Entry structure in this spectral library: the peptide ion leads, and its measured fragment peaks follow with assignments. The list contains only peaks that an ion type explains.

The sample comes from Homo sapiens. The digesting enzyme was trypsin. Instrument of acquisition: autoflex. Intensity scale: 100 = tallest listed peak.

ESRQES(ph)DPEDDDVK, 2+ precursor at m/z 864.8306
ion at 246.18, 3 "y2"
ion at 361.21, 6 "y3"
ion at 476.23, 4 "y4"
ion at 501.24, 2 "b4"
ion at 591.26, 4 "y5"
ion at 630.28, 14 "b5"
ion at 699.30, 3 "b6-H3PO4"
ion at 742.25, 3 "b12^2"
ion at 756.79, 2 "y12^2"
ion at 814.32, 12 "b7-H3PO4"
ion at 815.84, 100 "parent-H3PO4^2"
ion at 855.82, 78 "parent-H2O^2"
ion at 894.29, 3 "b7-H2O"
ion at 912.31, 11 "b7"
ion at 1483.51, 2 "b12"
Confidence in the match: near certain, 99%

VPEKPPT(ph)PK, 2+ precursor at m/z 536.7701
ion at 244.16, 7 "y2"
ion at 365.19, 6 "y6-H2O^2"
ion at 438.25, 13 "y8-H3PO4^2"
ion at 487.24, 19 "y8^2"
ion at 487.78, 100 "parent-H3PO4^2"
ion at 528.26, 23 "parent-NH3^2"
ion at 619.28, 10 "y5"
ion at 778.43, 5 "y7-H3PO4"
ion at 858.41, 6 "y7-H2O"
Confidence in the match: near certain, 98%

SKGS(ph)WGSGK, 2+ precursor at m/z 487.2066
ion at 273.16, 3 "b3"
ion at 291.16, 5 "y3"
ion at 342.17, 10 "b4-H3PO4"
ion at 348.18, 3 "y4"
ion at 365.17, 3 "b8-H3PO4^2"
ion at 394.70, 7 "y8-H3PO4^2"
ion at 434.69, 4 "y8-H2O^2"
ion at 438.22, 34 "parent-H3PO4^2"
ion at 443.69, 3 "y8^2"
ion at 478.70, 4 "parent-NH3^2"
ion at 534.27, 8 "y5"
ion at 603.29, 7 "y6-H3PO4"
ion at 660.31, 100 "y7-H3PO4"
ion at 672.30, 3 "b7-H3PO4"
ion at 729.34, 4 "b8-H3PO4"
ion at 752.27, 4 "b7-H2O"
ion at 758.28, 23 "y7"
ion at 827.31, 3 "b8"
ion at 886.38, 3 "y8"
Confidence in the match: near certain, 99%

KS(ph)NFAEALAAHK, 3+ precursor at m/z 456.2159
ion at 256.16, 10 "ALA internal"
ion at 284.17, 39 "y2"
ion at 410.14, 12 "b3"
ion at 426.24, 100 "y4"
ion at 459.23, 66 "b4-H3PO4"
ion at 530.27, 62 "b5-H3PO4"
ion at 539.33, 93 "y5"
ion at 557.21, 66 "b4"
ion at 610.37, 92 "y6"
ion at 628.25, 25 "b5"
ion at 659.31, 42 "b6-H3PO4"
ion at 730.34, 38 "b7-H3PO4"
ion at 739.41, 79 "y7"
ion at 757.29, 76 "b6"
ion at 811.30, 10 "b7-NH3"
ion at 828.32, 16 "b7"
Confidence in the match: near certain, 99%